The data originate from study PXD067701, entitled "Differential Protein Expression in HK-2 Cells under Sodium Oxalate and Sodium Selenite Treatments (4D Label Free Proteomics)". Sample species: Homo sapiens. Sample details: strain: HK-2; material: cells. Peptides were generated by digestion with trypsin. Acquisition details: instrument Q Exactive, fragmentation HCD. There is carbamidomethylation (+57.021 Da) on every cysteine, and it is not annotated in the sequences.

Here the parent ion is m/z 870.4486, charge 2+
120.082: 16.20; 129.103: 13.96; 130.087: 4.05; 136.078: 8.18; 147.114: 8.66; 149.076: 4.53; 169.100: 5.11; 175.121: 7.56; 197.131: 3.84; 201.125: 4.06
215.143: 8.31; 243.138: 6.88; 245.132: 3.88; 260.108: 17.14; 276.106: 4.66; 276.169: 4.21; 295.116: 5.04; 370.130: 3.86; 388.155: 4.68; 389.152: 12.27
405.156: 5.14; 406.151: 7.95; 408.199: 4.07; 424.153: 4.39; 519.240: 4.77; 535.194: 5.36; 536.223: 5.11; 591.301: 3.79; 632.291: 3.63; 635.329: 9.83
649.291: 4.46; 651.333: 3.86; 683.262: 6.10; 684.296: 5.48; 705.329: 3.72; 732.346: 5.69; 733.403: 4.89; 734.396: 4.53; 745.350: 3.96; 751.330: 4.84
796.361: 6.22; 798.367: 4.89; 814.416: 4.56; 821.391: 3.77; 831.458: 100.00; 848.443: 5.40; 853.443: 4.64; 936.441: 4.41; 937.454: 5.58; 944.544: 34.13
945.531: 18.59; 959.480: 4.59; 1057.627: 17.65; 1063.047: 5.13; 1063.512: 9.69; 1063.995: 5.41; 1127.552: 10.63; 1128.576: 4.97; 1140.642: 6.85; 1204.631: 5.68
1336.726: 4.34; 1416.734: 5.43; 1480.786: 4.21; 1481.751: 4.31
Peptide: MQEFM[Oxidation]ILPVGAANFR
How sure: firm
Monoisotopic mass: 1738.8535 Da
Error: +16.8 ppm
Intensity explained: 49%
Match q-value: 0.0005
From protein: Alpha-enolase (ENO1, P06733)
Location: 165-179
Organism: Homo sapiens
Precursor neutral mass: 1738.883 Da
Peptide ends: one end was not made by the enzyme
Residues whose order the peaks leave open: M1-Q2, G10-F14
Identified fragments: 831.458 = y8; 944.544 = y9; 1057.627 = y10; 260.108 = b2; 120.082 = imm F; 389.152 = b3; 635.329 = y6; 175.121 = y1; 683.262 = b5; 732.346 = b6-CH4SO; 536.223 = b4; 295.116 = internal-FM[Oxidation]; 814.416 = y8-NH3; 734.396 = y7; 1480.786 = y13; 408.199 = internal-FM[Oxidation]I; 197.131 = internal-PV